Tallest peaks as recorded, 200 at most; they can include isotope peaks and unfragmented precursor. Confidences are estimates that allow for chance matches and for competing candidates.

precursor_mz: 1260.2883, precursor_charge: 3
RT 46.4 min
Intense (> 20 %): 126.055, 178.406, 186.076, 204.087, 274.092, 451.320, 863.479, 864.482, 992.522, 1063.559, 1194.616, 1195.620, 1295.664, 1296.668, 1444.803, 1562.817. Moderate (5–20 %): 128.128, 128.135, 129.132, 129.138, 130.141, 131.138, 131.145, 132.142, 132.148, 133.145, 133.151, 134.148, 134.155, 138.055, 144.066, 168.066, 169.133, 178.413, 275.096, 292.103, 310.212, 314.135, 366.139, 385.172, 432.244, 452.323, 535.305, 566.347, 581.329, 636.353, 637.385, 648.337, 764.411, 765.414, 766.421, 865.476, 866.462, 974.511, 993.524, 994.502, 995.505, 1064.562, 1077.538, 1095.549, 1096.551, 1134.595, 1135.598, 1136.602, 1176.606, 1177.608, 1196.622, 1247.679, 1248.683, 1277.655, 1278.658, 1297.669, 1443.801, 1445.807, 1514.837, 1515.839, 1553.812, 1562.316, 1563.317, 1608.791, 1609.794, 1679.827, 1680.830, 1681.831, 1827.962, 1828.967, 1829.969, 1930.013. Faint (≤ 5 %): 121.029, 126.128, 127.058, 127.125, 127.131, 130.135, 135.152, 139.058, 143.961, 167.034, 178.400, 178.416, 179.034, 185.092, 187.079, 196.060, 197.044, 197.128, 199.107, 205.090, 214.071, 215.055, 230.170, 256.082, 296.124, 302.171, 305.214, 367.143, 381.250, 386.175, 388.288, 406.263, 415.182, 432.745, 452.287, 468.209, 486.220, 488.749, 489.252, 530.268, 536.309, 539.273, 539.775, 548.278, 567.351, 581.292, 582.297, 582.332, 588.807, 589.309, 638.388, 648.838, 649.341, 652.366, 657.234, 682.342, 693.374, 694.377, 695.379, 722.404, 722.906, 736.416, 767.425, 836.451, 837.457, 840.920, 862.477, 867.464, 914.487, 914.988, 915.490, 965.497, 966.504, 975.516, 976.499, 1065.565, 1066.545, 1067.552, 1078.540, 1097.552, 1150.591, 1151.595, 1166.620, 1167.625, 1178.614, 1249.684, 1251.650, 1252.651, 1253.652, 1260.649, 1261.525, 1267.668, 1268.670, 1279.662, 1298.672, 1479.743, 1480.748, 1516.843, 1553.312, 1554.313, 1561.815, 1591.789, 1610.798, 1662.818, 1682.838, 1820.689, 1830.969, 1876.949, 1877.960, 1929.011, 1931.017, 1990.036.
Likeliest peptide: (tmtpro)-TETGATETVTPSEAPVLAAEPEADK(tmtpro) and O-linked sugar of composition HexNAc1Hex1NeuAc1 (+656.228 Da), position not fixed by the fragments
Confidence: 0.90
Marked peaks: 126.128: reporter | 127.125: reporter | 127.131: reporter | 128.128: reporter | 128.135: reporter | 129.132: reporter | 129.138: reporter | 130.135: reporter | 130.141: reporter | 131.138: reporter | 131.145: reporter | 132.142: reporter | 132.148: reporter | 133.145: reporter | 133.151: reporter | 134.148: reporter | 134.155: reporter | 135.152: reporter | 138.055: oxonium HexNAc fragment | 139.058: oxonium HexNAc fragment M+1 | 144.066: oxonium HexNAc fragment | 168.066: oxonium HexNAc-2H2O | 169.133: PV-CO internal | 185.092: PS internal | 186.076: oxonium HexNAc-H2O | 187.079: oxonium HexNAc-H2O M+1 | 197.128: PV internal | 199.107: TP internal | 204.087: oxonium HexNAc | 205.090: oxonium HexNAc M+1 | 274.092: oxonium NeuAc-H2O | 275.096: oxonium NeuAc-H2O M+1 | 292.103: oxonium NeuAc | 296.124: PSE-H2O internal | 302.171: TVT internal | 305.214: cleaved tag | 310.212: PVL internal | 314.135: PSE internal | 366.139: oxonium HexHexNAc | 367.143: oxonium HexHexNAc M+1 | 381.250: APVL internal | 385.172: PSEA internal | 386.175: PSEA internal M+1 | 406.263: b(1) | 415.182: TPSE internal | 432.244: y(5)++ | 432.745: y(5)++ M+1 | 451.320: y(1) | 452.287: PVLAA internal | 452.323: y(1) M+1 | 535.305: b(2) | 536.309: b(2) M+1 | 566.347: y(2) | 567.351: y(2) M+1 | 581.292: PSEAPV internal | 581.329: PVLAAE internal | 582.332: PVLAAE internal M+1 | 636.353: b(3) | 637.385: y(3) | 638.388: y(3) M+1 | 657.234: oxonium HexHexNAcNeuAc | 693.374: b(4) | 722.404: y(11)++ | 722.906: y(11)++ M+1 | 736.416: a(5) | 764.411: b(5) | 765.414: b(5) M+1 | 766.421: b(5) M+2 | 767.425: b(5) M+3 | 863.479: y(5) | 864.482: y(5) M+1 | 914.487: y(15)++ | 914.988: y(15)++ M+1 | 915.490: y(15)++ M+2 | 966.504: a(7) | 974.511: y(6)-H2O | 975.516: y(6)-H2O M+1 | 992.522: y(6) | 993.524: y(6) M+1 | 994.502: b(7) | 995.505: b(7) M+1 | 1063.559: y(7) | 1064.562: y(7) M+1 | 1065.565: y(7) M+2 | 1067.552: a(8) | 1077.538: b(8)-H2O | 1078.540: b(8)-H2O M+1 | 1095.549: b(8) | 1096.551: b(8) M+1 | 1097.552: b(8) M+2 | 1134.595: y(8) | 1135.598: y(8) M+1 | 1136.602: y(8) M+2 | 1166.620: a(9) | 1167.625: a(9) M+1 | 1176.606: b(9)-H2O | 1177.608: b(9)-H2O M+1 | 1178.614: b(9)-H2O M+2 | 1194.616: b(9) | 1195.620: b(9) M+1 | 1196.622: b(9) M+2 | 1247.679: y(9) | 1248.683: y(9) M+1 | 1249.684: y(9) M+2 | 1267.668: a(10) | 1268.670: a(10) M+1 | 1277.655: b(10)-H2O | 1278.658: b(10)-H2O M+1 | 1279.662: b(10)-H2O M+2 | 1295.664: b(10) | 1296.668: b(10) M+1 | 1297.669: b(10) M+2 | 1298.672: b(10) M+3 | 1443.801: y(11) | 1444.803: y(11) M+1 | 1445.807: y(11) M+2 | 1479.743: b(12) | 1480.748: b(12) M+1 | 1514.837: y(12) | 1515.839: y(12) M+1 | 1516.843: y(12) M+2 | 1561.815: Y0++ | 1608.791: b(13) | 1609.794: b(13) M+1 | 1610.798: b(13) M+2 | 1679.827: b(14) | 1680.830: b(14) M+1 | 1681.831: b(14) M+2 | 1682.838: b(14) M+3 | 1827.962: y(15) | 1828.967: y(15) M+1 | 1829.969: y(15) M+2 | 1830.969: y(15) M+3 | 1929.011: y(16) | 1930.013: y(16) M+1 | 1931.017: y(16) M+2

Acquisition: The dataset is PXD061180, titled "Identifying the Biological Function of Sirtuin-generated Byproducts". The sample is from Homo sapiens. For digestion, trypsin was used. MS/MS on Orbitrap Fusion Lumos, fragmentation by HCD.